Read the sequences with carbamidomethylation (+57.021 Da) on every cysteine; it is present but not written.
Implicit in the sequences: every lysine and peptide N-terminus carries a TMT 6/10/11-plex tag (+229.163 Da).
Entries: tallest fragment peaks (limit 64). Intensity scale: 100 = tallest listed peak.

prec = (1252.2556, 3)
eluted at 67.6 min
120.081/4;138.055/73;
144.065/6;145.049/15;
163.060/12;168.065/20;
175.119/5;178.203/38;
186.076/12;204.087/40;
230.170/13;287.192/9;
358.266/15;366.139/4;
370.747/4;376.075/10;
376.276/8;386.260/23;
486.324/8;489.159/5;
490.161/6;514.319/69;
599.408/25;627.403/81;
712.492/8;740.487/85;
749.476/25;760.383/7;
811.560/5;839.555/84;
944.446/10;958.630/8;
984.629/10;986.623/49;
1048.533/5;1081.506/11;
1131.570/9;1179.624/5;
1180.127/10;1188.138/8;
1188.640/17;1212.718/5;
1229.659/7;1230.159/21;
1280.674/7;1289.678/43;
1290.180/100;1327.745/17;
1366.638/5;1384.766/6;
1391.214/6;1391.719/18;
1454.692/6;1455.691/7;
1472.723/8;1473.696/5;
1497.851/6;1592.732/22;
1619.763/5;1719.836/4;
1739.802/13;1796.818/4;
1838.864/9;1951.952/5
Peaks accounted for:
immonium F: 120.081
HexNAc fragment oxonium: 138.055
HexNAc fragment oxonium: 144.065
HexNAc-2H2O oxonium: 168.065
y1: 175.119
HexNAc-H2O oxonium: 186.076
HexNAc oxonium: 204.087
intact tag: 230.170
b1: 287.192
a2: 358.266
HexHexNAc oxonium: 366.139
b2: 386.260
a3: 486.324
b3: 514.319
a4: 599.408
b4: 627.403
a5: 712.492
b5: 740.487
a6: 811.560
b6: 839.555
a7: 958.630
b7: 986.623
y9: 1048.533
Y0++: 1188.138
Y0++ isotope: 1188.640
b9: 1212.718
Y1++: 1289.678
Y1++ isotope: 1290.180
b10: 1327.745
b11: 1384.766
Y2++: 1391.214
Y2++ isotope: 1391.719
b12: 1497.851
Shortlist:
1. GVQIIVFPEDGIHGFN(+1378.48)FTR selected as M+1	highly likely
Modified residues: an N-glycan of composition HexNAc2Hex6 on N16; Elemental formula: C160[13C]4H254N29[15N]O69; Calculated monoisotopic mass: 3752.7393 Da; Bonds covered: 12 of 18; Organism: Mus musculus; Neutral mass: 3753.745 Da (M+1 peak)

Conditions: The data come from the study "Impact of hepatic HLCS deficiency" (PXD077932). The sample was taken from Mus musculus. Sample conditions: run type: fraction series; material: liver; genotype: Hlcs floxed; time: 24 h fasted; tmt mix: eGFP-injected control and iCre-injected Hlcs liver knockout; fraction: 8. Digest: trypsin. The spectra come from Orbitrap Fusion Lumos, and fragmentation was by HCD.